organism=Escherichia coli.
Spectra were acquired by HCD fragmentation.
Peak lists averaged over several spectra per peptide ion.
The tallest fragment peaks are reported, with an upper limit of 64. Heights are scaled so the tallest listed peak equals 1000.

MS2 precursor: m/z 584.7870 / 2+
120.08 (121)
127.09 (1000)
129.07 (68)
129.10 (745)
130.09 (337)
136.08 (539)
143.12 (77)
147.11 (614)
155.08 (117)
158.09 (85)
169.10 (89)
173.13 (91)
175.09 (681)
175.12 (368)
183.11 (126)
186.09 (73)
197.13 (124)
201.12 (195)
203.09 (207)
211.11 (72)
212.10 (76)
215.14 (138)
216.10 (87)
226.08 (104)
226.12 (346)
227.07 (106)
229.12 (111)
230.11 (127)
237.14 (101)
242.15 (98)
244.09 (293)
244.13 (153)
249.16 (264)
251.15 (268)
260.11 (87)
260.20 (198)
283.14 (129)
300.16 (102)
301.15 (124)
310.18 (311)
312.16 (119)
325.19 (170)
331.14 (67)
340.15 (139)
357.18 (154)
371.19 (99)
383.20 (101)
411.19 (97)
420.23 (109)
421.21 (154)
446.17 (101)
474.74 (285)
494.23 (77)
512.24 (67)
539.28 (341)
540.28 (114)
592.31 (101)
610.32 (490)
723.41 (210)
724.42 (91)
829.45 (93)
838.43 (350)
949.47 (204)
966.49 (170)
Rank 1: AMQDIATQYK
Estimated confidence: almost certain, 99%
Modified residues: none | Calculated monoisotopic mass: 1167.5594 Da | Matched intensity: 60% | Cleavages seen: 7 of 9 | Residues the ladder does not order: A1-M2, T7-Q8
Interpreted peaks:
- y1 +K, 147.11
- y2 +Y, 310.18
- y4 +TQ, 539.28
- y5 +A, 610.32
- y6 +I, 723.41
- y7 +D, 838.43
- y8 +Q, 966.49
- b2 +AM, 203.09
- b3 +Q, 331.14
- b4 +D, 446.17
- y1-H2O, 129.10
- y1-NH3, 130.09
- y3-H2O, 420.23
- y3-NH3, 421.21
- y5-H2O, 592.31
- y8-NH3, 949.47
- y8-H2O^2, 474.74
- a2, 175.09
- internal-DI-CO, 201.12
- internal-TQ-H2O, 212.10
- internal-QD-CO, 216.10
- internal-DI, 229.12
- internal-TQ, 230.11
- internal-QD, 244.09
- internal-MQ, 260.11
- internal-ATQ-H2O, 283.14
- internal-DIA, 300.16
- internal-ATQ, 301.15
- internal-QDI, 357.18
- Imm-Y, 136.08
- y4 iso1, 540.28
- y6 iso1, 724.42